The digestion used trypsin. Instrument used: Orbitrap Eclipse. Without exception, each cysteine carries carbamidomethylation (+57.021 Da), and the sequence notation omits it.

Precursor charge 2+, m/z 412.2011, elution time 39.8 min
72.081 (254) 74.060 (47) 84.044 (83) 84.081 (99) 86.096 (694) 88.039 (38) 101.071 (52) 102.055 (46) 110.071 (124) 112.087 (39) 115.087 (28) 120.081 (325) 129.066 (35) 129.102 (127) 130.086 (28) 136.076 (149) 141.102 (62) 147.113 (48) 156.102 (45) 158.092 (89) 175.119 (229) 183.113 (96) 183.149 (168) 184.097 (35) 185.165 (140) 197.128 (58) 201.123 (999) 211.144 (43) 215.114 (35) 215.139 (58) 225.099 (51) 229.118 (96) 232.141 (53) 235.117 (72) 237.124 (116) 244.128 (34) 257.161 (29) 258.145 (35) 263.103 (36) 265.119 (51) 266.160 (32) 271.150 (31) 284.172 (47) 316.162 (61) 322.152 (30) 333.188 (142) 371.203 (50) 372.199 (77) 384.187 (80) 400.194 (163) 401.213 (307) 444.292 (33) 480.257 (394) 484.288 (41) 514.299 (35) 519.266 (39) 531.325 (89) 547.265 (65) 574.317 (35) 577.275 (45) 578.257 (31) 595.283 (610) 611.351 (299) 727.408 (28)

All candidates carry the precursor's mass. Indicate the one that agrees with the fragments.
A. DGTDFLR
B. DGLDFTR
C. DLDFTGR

Answer: C (DLDFTGR). Counting the matched b and y ions gives 1 for A, 1 for B and 6 for C.

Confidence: near certain
Ion assignments:
a_2: 201.123
Imm-L/I: 86.096
y_5: 595.283
y_4: 480.257
Imm-F: 120.081
y_1: 175.119
y_3: 333.188
b_2: 229.118
y_1-NH3: 158.092
y_3-NH3: 316.162
y_2: 232.141
Imm-T: 74.060
y_5-H2O: 577.275
Imm-R-NH3: 112.087
a_1: 88.039
int DF: 263.103
y_2-NH3: 215.114
y_5-NH3: 578.257